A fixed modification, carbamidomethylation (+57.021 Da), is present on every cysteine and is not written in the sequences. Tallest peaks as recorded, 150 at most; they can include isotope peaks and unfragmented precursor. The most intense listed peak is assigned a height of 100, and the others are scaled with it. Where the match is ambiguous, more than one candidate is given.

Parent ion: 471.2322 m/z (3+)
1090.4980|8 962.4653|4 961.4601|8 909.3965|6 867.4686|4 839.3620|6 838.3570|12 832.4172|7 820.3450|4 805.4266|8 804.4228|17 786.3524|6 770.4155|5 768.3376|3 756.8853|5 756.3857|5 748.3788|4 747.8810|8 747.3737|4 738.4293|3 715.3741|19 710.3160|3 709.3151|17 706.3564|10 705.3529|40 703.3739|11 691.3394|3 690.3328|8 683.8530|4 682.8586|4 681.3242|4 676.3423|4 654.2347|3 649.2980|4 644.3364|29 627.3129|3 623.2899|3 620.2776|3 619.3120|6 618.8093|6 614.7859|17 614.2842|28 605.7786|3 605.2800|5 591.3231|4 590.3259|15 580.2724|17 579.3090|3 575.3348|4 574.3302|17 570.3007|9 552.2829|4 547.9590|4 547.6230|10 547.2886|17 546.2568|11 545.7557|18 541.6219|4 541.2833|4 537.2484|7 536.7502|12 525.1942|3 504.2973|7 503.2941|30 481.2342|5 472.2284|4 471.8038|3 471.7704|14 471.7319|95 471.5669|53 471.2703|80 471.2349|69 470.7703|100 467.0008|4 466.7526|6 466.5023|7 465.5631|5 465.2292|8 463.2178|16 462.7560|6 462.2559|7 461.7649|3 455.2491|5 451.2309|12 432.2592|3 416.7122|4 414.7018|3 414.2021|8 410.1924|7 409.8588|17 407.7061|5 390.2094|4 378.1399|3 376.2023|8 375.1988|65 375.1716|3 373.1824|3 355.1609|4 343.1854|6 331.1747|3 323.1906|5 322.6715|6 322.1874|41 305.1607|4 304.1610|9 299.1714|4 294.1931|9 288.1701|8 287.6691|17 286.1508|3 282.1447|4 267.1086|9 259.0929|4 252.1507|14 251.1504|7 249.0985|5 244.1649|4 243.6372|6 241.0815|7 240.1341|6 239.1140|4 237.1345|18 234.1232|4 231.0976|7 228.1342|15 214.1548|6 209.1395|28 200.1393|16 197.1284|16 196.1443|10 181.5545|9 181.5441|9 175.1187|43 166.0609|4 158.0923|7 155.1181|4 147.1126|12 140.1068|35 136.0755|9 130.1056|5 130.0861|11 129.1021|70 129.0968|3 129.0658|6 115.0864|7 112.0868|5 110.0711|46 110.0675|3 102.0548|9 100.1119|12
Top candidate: K[Propionyl]HEEEEAKAER (confidence 0.85)
Share of listed intensity explained: 45%
Bond coverage: 10 of 10
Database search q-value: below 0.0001
Source protein: Proteasome subunit alpha type-4 (PSMA4, P25789)
Taxon: Homo sapiens
Residues whose order the peaks leave open: none
Peak assignments: imm(E) at 102.0548; imm(H) at 110.0711; imm(R-NH3) at 112.0868; y(1)-NH3 at 158.0923; y(1) at 175.1187; internal AK at 200.1393; internal EE-CO at 231.0976; internal HE-CO at 239.1140; internal EE-H2O at 241.0815; y(4)-NH3²⁺ at 243.6372; internal HE-H2O at 249.0985; y(4)²⁺ at 252.1507; internal EE at 259.0929; internal HE at 267.1086; y(2)-H2O at 286.1508; y(5)²⁺ at 287.6691; y(5)²⁺ isotope at 288.1701; a(2) at 294.1931; y(2) at 304.1610; b(2) at 322.1874; b(2) isotope at 323.1906; y(6)-H2O²⁺ at 343.1854; b(5)²⁺ at 355.1609; y(3) at 375.1988; y(3) isotope at 376.2023; y(7)-H2O²⁺ at 407.7061; y(10)³⁺ at 409.8588; y(10)³⁺ isotope at 410.1924; y(7)²⁺ at 416.7122; b(3) at 451.2309; precursor-H2O³⁺ at 465.2292; precursor-H2O³⁺ isotope at 465.5631; precursor³⁺ at 471.2349; precursor³⁺ isotope at 471.5669; y(8)²⁺ at 481.2342; y(4) at 503.2941; y(4) isotope at 504.2973; internal HEEE at 525.1942; y(9)-H2O²⁺ at 536.7502; y(9)-H2O²⁺ isotope at 537.2484; y(9)²⁺ at 545.7557; y(9)²⁺ isotope at 546.2568; y(5) at 574.3302; y(5) isotope at 575.3348; b(4) at 580.2724; y(10)-H2O²⁺ at 605.2800; y(10)-H2O²⁺ isotope at 605.7786; y(10)²⁺ at 614.2842; y(10)²⁺ isotope at 614.7859; a(5) at 681.3242; y(6) at 703.3739; b(5) at 709.3151; b(5) isotope at 710.3160; b(6)-H2O at 820.3450; y(7) at 832.4172; b(6) at 838.3570; b(6) isotope at 839.3620; b(7) at 909.3965; y(8) at 961.4601; y(8) isotope at 962.4653; y(9) at 1090.4980

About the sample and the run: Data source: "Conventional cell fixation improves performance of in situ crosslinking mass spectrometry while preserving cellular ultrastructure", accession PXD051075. Organisms in this study: Escherichia coli and Homo sapiens. Sample details: strain: A549; material: cells; treatment: 4% formaldehyde fixation; dose: 1 mM labeling reagent; time: 30 min labeling; medium: Ham's F-12K with 10% FBS. Peptides were generated by digestion with trypsin. Setup: Orbitrap Eclipse, HCD.